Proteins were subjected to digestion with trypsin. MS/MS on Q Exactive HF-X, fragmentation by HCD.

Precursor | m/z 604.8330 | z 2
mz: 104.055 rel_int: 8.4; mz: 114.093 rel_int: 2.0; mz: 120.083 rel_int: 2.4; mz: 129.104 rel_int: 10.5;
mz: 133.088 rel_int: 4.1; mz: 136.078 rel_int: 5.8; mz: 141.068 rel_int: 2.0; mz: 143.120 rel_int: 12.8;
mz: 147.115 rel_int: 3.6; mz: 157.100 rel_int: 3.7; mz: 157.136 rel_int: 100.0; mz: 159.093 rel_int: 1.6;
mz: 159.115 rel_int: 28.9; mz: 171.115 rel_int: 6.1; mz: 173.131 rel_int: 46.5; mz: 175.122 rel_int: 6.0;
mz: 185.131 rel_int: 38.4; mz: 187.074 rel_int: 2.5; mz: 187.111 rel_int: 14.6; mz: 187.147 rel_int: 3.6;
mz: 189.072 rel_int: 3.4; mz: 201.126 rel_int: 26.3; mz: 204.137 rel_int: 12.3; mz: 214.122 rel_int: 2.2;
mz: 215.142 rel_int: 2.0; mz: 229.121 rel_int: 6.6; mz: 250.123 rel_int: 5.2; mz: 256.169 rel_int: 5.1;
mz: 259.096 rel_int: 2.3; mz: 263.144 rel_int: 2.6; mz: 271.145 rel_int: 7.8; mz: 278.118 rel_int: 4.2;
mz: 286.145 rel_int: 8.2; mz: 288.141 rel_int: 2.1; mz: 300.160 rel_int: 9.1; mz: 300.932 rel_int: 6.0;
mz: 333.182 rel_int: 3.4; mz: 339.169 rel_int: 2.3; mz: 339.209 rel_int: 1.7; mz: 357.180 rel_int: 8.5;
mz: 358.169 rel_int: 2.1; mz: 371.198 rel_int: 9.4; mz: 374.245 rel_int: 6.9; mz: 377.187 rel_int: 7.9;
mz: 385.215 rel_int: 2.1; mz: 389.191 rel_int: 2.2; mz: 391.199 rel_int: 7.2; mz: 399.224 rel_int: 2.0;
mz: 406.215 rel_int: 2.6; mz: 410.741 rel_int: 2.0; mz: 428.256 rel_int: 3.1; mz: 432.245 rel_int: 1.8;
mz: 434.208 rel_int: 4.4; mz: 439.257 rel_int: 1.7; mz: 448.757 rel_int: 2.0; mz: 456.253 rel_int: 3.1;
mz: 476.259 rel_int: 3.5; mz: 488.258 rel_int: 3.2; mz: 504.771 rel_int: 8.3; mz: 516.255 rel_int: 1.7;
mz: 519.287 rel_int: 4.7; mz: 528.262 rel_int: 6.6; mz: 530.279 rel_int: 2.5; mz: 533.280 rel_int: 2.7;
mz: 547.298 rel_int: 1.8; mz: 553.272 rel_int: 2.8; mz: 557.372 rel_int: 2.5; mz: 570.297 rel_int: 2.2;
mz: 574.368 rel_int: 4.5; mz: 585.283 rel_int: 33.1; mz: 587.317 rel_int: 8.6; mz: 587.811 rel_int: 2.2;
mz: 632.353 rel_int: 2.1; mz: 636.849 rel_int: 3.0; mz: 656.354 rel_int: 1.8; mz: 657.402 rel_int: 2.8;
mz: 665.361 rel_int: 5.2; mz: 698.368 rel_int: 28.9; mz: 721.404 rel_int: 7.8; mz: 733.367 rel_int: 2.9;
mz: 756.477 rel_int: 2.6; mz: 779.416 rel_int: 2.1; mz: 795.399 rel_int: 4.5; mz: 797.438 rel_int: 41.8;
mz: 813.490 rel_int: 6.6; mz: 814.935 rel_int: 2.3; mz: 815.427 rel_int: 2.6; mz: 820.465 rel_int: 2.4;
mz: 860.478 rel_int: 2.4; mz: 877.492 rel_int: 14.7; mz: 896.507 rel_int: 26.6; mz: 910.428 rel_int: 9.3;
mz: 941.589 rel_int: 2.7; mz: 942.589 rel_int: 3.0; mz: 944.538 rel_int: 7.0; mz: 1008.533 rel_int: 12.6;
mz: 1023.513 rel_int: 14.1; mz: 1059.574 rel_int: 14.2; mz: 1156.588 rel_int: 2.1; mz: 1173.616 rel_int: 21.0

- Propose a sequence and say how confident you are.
  SIMGVM(ox)SLGIGK (0.99)

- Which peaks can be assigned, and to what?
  [(147.115, "y1"), (204.137, "y2"), (374.245, "y4"), (574.368, "y6"), (721.404, "y7"), (820.465, "y8"), (410.741, "y8++"), (877.492, "y9"), (439.257, "y9++"), (1008.533, "y10"), (504.771, "y10++"), (201.126, "b2"), (389.191, "b4"), (488.258, "b5"), (129.104, "y1-H2O"), (187.111, "y2-NH3"), (657.402, "y7-CH4SO"), (756.477, "y8-CH4SO"), (813.490, "y9-CH4SO"), (860.478, "y9-NH3"), (944.538, "y10-CH4SO"), (173.131, "a2"), (288.141, "internal-MGV"), (104.055, "immonium M")]
Probably co-isolated: SVLDEFSVEGK (2+), giving y3 333.182, y5 519.287, y7 795.399, y8 910.428, y9 1023.513